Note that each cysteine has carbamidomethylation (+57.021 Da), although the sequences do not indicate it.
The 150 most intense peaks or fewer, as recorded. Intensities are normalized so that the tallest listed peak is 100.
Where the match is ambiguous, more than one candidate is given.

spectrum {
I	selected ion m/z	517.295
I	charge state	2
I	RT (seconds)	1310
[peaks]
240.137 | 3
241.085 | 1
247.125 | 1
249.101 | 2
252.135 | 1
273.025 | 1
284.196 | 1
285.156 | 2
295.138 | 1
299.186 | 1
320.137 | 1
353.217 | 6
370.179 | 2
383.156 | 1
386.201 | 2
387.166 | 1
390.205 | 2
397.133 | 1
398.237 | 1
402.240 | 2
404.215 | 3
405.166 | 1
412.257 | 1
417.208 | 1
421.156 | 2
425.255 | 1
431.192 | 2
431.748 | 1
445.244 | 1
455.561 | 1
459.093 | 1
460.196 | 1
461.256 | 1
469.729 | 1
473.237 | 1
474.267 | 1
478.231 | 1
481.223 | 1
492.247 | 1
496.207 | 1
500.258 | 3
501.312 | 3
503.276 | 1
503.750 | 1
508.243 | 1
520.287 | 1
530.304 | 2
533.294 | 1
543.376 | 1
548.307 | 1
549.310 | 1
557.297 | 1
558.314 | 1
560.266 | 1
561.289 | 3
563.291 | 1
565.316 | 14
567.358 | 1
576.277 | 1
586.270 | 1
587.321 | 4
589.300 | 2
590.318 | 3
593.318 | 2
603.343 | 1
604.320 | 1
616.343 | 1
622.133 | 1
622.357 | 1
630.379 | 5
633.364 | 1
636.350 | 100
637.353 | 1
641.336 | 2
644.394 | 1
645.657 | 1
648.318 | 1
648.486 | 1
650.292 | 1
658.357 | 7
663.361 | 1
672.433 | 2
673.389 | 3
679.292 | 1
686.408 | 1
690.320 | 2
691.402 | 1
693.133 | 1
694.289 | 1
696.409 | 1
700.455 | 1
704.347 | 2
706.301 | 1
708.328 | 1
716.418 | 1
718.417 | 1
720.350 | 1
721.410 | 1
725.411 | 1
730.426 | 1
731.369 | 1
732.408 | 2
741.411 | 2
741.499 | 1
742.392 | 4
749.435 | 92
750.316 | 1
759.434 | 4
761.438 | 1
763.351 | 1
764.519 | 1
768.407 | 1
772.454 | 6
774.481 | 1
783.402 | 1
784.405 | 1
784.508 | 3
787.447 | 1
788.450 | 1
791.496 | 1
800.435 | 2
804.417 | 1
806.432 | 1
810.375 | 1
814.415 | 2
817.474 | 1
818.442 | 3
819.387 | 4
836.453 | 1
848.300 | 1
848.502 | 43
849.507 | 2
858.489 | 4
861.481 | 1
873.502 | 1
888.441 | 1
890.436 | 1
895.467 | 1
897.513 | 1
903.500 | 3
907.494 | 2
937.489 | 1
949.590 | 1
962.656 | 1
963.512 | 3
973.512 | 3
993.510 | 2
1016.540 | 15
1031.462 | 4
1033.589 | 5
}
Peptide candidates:
  ANVIANIYR (high)
PTMs: none | Cleavages seen: 5 of 8 | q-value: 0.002 | Stretches of unproven order: A1-N2, N6-I7, Y8-R9
Peaks accounted for:
VIA internal: 284.196
b3: 285.156
b4: 398.237
IANI internal: 412.257
y4: 565.316
y5: 636.350
y5 iso1: 637.353
b7: 696.409
y6-NH3: 732.408
y6: 749.435
y7: 848.502
y7 iso1: 849.507
parent: 1033.589

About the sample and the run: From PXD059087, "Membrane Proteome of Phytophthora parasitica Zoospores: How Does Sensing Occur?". Organism(s): Phytophthora nicotianae. The digest was prepared with trypsin. Acquisition instrument: timsTOF Pro.